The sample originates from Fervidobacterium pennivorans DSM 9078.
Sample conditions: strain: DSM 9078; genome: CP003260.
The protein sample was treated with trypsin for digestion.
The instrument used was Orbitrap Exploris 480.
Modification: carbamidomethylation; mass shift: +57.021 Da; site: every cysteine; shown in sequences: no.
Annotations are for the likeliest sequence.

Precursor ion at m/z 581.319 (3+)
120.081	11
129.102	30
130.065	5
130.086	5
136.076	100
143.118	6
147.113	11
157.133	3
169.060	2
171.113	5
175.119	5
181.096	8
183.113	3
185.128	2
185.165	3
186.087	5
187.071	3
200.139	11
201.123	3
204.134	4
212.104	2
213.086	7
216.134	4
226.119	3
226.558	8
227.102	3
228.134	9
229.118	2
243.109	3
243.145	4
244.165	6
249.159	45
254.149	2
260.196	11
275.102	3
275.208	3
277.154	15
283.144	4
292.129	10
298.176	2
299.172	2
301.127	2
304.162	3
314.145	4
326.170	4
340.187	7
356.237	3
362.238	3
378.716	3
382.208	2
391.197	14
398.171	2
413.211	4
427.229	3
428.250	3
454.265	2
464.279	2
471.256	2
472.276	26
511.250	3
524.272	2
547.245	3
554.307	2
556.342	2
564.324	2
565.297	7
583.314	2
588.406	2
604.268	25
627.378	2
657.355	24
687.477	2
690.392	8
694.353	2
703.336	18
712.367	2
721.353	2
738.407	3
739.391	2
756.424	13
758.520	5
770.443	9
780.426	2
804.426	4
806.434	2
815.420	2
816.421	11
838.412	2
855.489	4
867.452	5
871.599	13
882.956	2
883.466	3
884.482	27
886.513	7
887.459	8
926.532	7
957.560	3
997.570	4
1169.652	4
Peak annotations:
- y1 +R, 175.119
- y2 +E, 304.162
- y4 +NE, 547.245
- y5 +G, 604.268
- y6 +V, 703.336
- y7 +L, 816.421
- y8 +A, 887.459
- b2 +NK, 243.145
- b5 +LTV, 556.342
- b6 +A, 627.378
- b7 +E, 756.424
- b7++, 378.716
- b8 +V, 855.489
- b8++, 428.250
- b9 +A, 926.532
- b2-NH3, 226.119
- b7-H2O, 738.407
- b7-NH3, 739.391
Match: NKLTVAEVALVGNEER
Confidence in the match: 99%
Intensity explained: 16%
Backbone bonds with an ion: 11 of 15
Observed mass: 1740.935 Da